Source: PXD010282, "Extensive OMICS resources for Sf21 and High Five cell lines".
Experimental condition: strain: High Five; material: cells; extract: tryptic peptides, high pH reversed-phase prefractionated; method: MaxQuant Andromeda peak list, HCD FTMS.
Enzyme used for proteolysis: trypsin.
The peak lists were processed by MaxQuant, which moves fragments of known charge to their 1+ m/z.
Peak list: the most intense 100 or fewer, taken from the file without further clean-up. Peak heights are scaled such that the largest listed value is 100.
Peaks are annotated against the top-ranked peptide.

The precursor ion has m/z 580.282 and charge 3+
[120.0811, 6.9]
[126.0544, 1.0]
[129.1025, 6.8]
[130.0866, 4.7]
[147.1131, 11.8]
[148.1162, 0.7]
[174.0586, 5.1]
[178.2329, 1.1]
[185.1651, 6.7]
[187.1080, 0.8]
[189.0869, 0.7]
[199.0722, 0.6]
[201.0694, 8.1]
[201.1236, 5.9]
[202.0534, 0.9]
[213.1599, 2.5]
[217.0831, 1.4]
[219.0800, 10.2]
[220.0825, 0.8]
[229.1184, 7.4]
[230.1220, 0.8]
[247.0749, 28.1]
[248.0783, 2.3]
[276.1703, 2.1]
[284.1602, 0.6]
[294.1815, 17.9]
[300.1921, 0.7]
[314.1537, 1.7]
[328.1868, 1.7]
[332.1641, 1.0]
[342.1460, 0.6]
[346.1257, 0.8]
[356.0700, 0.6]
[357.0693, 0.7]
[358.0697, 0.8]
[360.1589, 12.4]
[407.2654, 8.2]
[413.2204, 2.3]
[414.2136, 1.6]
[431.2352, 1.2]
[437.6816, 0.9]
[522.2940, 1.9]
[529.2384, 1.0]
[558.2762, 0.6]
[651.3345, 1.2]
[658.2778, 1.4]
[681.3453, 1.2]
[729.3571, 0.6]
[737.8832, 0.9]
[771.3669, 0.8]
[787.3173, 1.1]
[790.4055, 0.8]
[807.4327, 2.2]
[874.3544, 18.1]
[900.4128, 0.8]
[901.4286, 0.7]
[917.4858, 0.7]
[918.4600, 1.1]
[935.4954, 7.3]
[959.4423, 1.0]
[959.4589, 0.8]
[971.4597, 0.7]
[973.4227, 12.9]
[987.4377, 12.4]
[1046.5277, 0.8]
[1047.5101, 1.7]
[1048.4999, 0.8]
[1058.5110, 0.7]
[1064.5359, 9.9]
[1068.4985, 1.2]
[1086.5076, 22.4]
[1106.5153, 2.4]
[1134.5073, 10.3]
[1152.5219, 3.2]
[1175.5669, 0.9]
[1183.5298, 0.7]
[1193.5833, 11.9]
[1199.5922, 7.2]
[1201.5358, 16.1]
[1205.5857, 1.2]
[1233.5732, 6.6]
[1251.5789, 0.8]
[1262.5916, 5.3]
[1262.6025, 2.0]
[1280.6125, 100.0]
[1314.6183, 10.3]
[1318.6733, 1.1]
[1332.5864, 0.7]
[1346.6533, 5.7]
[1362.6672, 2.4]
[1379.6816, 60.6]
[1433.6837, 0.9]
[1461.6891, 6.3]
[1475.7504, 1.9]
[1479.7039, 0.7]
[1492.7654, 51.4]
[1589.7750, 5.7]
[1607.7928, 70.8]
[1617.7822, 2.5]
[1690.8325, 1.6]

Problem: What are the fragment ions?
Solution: 147.11 = y1 +K, 294.18 = y2 +F, 407.27 = y3 +I, 522.29 = y4 +D, 651.33 = y5 +E, 807.43 = y6 +R, 935.50 = y7 +Q, 1064.54 = y8 +E, 1193.58 = y9 +E, 1280.61 = y10 +S, 1379.68 = y11 +V, 1492.77 = y12 +L, 1607.79 = y13 +D, 247.07 = b2 +MD, 360.16 = b3 +L, 1332.59 = b11, 129.10 = y1-18, 130.09 = y1-17, 276.17 = y2-18, 790.41 = y6-17, 917.49 = y7-18, 918.46 = y7-17, 1046.53 = y8-18, 1047.51 = y8-17, 1175.57 = y9-18, 1262.60 = y10-18, 681.35 = y11-18^2, 1475.75 = y12-17, 737.88 = y12-18^2, 1589.78 = y13-18, 342.15 = b3-18, 658.28 = b11-17^2, 219.08 = a2, 332.16 = a3, 185.17 = LV-28 internal, 187.11 = VS internal, 189.09 = SE-28 internal, 199.07 = SE-18 internal, 201.12 = DL-28 internal, 213.16 = LV internal, 217.08 = SE internal, 229.12 = DL internal, 300.19 = LVS internal, 328.19 = DLV internal, 346.13 = SEE internal, 529.24 = QRED internal, 120.08 = immonium F, 148.12 = y1 iso1, 220.08 = a2 iso1, 230.12 = DL internal iso1, 248.08 = b2 iso1

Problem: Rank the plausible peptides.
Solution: MDLVSEEQREDIFK (confident)

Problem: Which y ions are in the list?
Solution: y1, y2, y3, y4, y5, y6, y7, y8, y9, y10, y11, y12 and y13.

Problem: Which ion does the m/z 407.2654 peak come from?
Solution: The ion y3 accounts for m/z 407.2654: the last 3 residues (IFK), charge 1+.

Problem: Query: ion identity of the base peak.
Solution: m/z 1280.6125 is y10: the last 10 residues (SEEQREDIFK), charge 1+.